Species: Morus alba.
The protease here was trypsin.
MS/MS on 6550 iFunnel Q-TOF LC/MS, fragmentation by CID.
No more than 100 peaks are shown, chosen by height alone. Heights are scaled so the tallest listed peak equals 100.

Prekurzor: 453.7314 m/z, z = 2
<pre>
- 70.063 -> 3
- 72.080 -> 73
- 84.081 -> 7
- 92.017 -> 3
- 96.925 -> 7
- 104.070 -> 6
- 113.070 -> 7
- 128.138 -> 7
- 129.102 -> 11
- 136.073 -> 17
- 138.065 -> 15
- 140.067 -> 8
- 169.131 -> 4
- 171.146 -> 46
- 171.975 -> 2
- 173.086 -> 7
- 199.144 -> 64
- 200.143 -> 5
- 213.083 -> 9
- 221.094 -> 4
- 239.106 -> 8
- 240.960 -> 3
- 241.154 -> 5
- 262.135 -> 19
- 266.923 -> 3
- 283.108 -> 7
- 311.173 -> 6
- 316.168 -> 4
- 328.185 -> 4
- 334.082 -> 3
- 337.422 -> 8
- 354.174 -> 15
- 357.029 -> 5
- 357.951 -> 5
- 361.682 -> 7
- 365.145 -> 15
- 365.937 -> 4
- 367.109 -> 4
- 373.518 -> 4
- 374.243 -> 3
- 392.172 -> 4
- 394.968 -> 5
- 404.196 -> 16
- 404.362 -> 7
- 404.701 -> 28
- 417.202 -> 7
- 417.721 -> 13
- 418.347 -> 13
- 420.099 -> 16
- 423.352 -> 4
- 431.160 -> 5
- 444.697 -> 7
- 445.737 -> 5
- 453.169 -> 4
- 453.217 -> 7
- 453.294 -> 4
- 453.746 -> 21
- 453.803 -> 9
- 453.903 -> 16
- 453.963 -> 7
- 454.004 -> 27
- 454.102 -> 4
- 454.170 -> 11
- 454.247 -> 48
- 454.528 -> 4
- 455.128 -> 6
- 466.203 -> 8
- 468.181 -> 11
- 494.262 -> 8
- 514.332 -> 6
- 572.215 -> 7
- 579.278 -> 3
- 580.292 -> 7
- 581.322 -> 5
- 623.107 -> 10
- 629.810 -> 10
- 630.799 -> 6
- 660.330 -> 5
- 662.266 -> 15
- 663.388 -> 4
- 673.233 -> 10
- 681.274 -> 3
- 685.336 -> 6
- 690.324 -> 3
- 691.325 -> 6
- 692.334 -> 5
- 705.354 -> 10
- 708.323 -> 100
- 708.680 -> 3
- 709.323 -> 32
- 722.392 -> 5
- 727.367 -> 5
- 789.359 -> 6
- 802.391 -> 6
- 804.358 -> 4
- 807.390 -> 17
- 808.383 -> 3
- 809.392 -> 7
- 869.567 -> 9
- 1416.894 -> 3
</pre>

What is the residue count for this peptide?
A total of 8 residues.

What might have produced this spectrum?
VVELTCDK
Assignment confidence: very high

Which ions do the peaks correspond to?
| m/z | ion |
|---|---|
| 72.080 | V immonium |
| 84.081 | K-NH3 immonium |
| 129.102 | y1-H2O |
| 171.146 | a2 |
| 199.144 | b2 |
| 262.135 | y2 |
| 328.185 | b3 |
| 365.145 | y3 |
| 404.196 | y7++ |
| 466.203 | y4 |
| 579.278 | y5 |
| 690.324 | y6-H2O |
| 708.323 | y6 |
| 709.323 | y6 13C |
| 807.390 | y7 |